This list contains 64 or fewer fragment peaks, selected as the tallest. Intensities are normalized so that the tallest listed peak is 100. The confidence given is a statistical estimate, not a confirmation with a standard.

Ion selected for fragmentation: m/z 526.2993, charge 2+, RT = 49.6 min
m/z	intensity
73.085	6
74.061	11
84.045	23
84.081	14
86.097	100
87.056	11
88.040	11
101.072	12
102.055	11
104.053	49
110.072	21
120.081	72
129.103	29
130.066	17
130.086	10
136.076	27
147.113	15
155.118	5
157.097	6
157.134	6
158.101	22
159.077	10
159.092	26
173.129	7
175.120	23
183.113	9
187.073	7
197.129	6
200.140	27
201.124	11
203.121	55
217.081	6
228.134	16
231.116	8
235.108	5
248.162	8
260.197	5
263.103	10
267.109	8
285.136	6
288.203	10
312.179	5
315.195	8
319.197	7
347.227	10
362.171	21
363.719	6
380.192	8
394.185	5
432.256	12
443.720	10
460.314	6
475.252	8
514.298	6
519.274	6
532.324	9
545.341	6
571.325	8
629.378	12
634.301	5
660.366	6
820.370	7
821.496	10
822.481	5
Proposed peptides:
- MVDFVIVTK - 0.99
Mods: none; Calculated monoisotopic mass: 1050.5784 Da; Error: +5.4 ppm; Bonds covered: 5 of 8; Observed mass: 1050.584 Da; Stretches of unproven order: M1-V2, D3-V5
Explained peaks: imm. L/I at 86.097; imm. F at 120.081; a2 at 203.121; imm. M at 104.053; y1-H2O at 129.103; int. VDF at 362.171; y1 at 147.113; imm. K-NH3 at 84.081; imm. D at 88.040; imm. T at 74.061; y1-NH3 at 130.086; y3 at 347.227; int. DFVI at 475.252; b2 at 231.116; y2 at 248.162; y4 at 460.314
Likely interfering peptide: NILSAVGVDADAETAK, charge 3, m/z 525.28; its peaks: b2 at 228.134; y3 at 319.197; y5 at 519.274; y6 at 634.301; y8 at 820.370

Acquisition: The peptides come from proteins digested with trypsin. The fragments were produced by HCD.